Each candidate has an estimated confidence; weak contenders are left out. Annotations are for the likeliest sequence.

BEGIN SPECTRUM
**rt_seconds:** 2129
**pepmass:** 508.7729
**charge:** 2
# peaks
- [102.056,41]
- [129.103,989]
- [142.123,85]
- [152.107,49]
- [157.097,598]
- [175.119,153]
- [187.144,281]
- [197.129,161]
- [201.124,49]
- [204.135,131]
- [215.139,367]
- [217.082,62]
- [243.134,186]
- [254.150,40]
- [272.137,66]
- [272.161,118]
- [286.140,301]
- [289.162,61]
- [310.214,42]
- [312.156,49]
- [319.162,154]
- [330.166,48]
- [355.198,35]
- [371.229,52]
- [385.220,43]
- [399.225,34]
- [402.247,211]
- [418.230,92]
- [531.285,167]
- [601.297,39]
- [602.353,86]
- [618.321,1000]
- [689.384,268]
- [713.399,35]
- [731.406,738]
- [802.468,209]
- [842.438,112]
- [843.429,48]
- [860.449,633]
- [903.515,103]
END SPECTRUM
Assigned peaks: y1 175.119, y2 289.162, y3 402.247, y4 531.285, y5 618.321, y6 731.406, y7 860.449, b1 157.097, b2 286.140, b3 399.225, y2-NH3 272.137, y3-NH3 385.220, y5-NH3 601.297, y6-H2O 713.399, y7-NH3 843.429, a1 129.103, a3 371.229, int. IS 201.124, int. EI-CO 215.139, int. SE 217.082, int. EI 243.134, int. EIS-H2O 312.156, int. EIS 330.166, immonium E 102.056
Proposed sequence: [+43.0058]-IEISELNR, strong, 90%
Formula: C42H73N13O16
Monoisotopic mass: 1015.5298 Da
Mass error: +1.4 ppm
Share of listed intensity explained: 75%
Cleavages seen: 7 of 7
Neutral mass: 1015.531 Da

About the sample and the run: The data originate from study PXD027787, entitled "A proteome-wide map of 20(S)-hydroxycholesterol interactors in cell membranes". This one is from Mus musculus. Sample details: strain: NIH3T3; material: cell lysate; extract: biotinylated 20(S)-hydroxycholesterol probe pulldown. Cleaved with trypsin. Fragmentation was done with HCD.